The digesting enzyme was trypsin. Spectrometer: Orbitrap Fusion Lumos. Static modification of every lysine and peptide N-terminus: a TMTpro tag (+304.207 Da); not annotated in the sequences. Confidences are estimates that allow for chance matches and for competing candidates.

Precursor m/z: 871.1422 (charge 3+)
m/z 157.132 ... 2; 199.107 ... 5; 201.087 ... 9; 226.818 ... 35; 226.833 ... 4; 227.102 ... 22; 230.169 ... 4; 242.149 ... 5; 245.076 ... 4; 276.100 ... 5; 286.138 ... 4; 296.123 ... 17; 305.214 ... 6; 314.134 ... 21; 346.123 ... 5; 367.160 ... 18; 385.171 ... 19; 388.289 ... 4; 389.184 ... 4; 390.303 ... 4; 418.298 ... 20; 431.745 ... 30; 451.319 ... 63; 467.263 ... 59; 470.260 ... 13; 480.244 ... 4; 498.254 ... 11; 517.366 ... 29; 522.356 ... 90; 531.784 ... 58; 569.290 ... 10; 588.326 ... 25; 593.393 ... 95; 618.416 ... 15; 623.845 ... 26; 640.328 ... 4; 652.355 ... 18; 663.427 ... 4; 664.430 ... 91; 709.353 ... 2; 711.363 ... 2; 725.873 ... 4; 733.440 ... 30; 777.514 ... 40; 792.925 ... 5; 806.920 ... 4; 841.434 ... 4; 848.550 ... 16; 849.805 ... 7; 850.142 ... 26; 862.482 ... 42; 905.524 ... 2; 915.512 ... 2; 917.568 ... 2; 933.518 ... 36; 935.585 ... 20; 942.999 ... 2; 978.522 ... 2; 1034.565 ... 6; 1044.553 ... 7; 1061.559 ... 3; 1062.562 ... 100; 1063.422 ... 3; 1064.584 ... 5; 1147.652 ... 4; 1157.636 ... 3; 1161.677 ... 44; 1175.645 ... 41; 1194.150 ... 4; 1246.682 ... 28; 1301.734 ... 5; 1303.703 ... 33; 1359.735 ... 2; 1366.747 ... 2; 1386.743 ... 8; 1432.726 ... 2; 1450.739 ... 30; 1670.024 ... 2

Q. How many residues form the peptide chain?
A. 20 residues in total.

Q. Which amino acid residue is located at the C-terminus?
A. Lysine, written K.

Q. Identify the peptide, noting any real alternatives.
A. LVTDEAELAGM(+15.99)PESALAAAK
Match probability: 99%

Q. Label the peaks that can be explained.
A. PE-CO internal 199.107, EA internal 201.087, PE internal 227.102, LAG internal 242.149, DE internal 245.076, AGM(+15.99) internal 276.100, PES-H2O internal 296.123, intact tag 305.214, PES internal 314.134, TDE internal 346.123, PESA internal 385.171, LAGM(+15.99) internal 389.184, a1 390.303, b1 418.298, y1 451.319, PESAL internal 498.254, b2 517.366, y2 522.356, PESALA internal 569.290, y3 593.393, b3 618.416, y4 664.430, b4 733.440, y5 777.514, y6 848.550, precursor-CH4SO³⁺ 849.805, b5 862.482, a6 905.524, b6-H2O 915.512, y7-H2O 917.568, b6 933.518, y7 935.585, a7 1034.565, b7-H2O 1044.553, b7 1062.562, a8 1147.652, b8-H2O 1157.636, y9 1161.677, b8 1175.645, b9 1246.682, y11-CH4SO 1301.734, b10 1303.703, b11-CH4SO 1386.743, b11-H2O 1432.726, b11 1450.739

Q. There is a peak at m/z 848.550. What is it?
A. That peak, m/z 848.550, is y6: the last 6 residues (ALAAAK), charge 1+.

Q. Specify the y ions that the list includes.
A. y1, y2, y3, y4, y5, y6, y7 and y9.

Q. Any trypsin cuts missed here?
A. The peptide contains none.